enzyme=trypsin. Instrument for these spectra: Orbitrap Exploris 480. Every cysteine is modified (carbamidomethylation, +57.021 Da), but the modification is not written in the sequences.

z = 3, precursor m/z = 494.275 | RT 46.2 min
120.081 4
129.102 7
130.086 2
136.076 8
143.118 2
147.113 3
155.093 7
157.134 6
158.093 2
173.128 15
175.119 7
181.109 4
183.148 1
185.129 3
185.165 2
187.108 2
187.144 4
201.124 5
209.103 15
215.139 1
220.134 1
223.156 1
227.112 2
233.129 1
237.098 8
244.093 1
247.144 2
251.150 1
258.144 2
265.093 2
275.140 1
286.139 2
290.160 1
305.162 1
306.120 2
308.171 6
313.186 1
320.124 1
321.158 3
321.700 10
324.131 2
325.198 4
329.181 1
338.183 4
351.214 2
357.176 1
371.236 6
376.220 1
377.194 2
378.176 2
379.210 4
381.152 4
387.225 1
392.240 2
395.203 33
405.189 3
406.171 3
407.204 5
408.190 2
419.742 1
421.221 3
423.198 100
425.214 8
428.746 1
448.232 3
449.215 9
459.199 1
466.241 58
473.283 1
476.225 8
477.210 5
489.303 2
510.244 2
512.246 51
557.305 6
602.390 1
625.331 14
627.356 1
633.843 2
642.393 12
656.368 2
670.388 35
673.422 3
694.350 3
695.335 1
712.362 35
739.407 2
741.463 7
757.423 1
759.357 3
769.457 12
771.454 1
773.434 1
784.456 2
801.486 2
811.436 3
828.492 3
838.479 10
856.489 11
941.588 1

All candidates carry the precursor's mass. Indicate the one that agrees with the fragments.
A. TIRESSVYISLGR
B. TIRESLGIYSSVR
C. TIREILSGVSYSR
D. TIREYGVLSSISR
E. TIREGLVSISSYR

E
The b and y ion matches total 5 for A, 6 for B, 6 for C, 4 for D and 15 for E.

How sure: 99%
Ions assigned: 136.076 Imm-Y, 158.093 y1-NH3, 175.119 y1, 187.144 a2, 215.139 b2, 321.158 y2-NH3, 338.183 y2, 371.236 b3, 387.225 int VSIS, 407.204 y3-H2O, 408.190 y3-NH3, 419.742 b8-H2O++, 425.214 y3, 428.746 b8++, 512.246 y4, 557.305 b5, 625.331 y5, 633.843 y11++, 642.393 a6, 670.388 b6, 694.350 y6-H2O, 695.335 y6-NH3, 712.362 y6, 741.463 a7, 769.457 b7, 811.436 y7, 828.492 a8, 838.479 b8-H2O, 856.489 b8
Probably co-isolated: ALQALLQTK (2+, m/z 493.31): 147.113 y1, 185.129 b2, 313.186 b3, 376.220 y3, 489.303 y4, 602.390 y5, 673.422 y6, 801.486 y7